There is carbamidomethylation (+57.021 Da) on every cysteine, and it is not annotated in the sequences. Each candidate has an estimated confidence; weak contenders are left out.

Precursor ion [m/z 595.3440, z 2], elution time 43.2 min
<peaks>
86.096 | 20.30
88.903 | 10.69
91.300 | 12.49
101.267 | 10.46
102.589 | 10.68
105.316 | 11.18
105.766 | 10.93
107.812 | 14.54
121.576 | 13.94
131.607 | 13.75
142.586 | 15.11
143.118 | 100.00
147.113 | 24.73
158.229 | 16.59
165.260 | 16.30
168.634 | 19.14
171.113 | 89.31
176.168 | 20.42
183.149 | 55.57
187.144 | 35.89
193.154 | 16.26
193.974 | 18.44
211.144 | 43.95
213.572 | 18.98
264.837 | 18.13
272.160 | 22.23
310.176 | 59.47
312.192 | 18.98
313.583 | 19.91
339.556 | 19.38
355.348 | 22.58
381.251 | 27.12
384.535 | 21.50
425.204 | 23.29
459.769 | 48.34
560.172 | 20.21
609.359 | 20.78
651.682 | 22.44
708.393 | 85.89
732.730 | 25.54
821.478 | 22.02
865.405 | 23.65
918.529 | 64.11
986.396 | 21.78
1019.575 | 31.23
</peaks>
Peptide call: GITPIIGIDYK - 99%
Modifications: none
Calculated mass: 1188.6754 Da
Error: -1.7 ppm
Cleavages seen: 7 of 10
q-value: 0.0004
Specificity: one end was not made by the enzyme
Assigned peaks:
  147.113 y(1)
  310.176 y(2)
  425.204 y(3)
  708.393 y(6)
  821.478 y(7)
  918.529 y(8)
  459.769 y(8)++
  1019.575 y(9)
  171.113 b(2)
  272.160 b(3)
  143.118 a(2)
  183.149 internal-PI-CO
  211.144 internal-PI
  312.192 internal-ITP
  381.251 internal-PIIG
  609.359 internal-PIIGID
  86.096 imm L/I

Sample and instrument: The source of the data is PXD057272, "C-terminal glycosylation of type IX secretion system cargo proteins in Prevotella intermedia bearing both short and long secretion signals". Derived from Prevotella intermedia ATCC 25611 = DSM 20706. The sample: strain: ATCC 25611; medium: brain-heart infusion and tryptic soy broth with hemin, vitamin K and cysteine; time: 24 h growth. Peptides were produced with trypsin as the protease. Measurements were performed with Orbitrap Fusion Lumos as the instrument.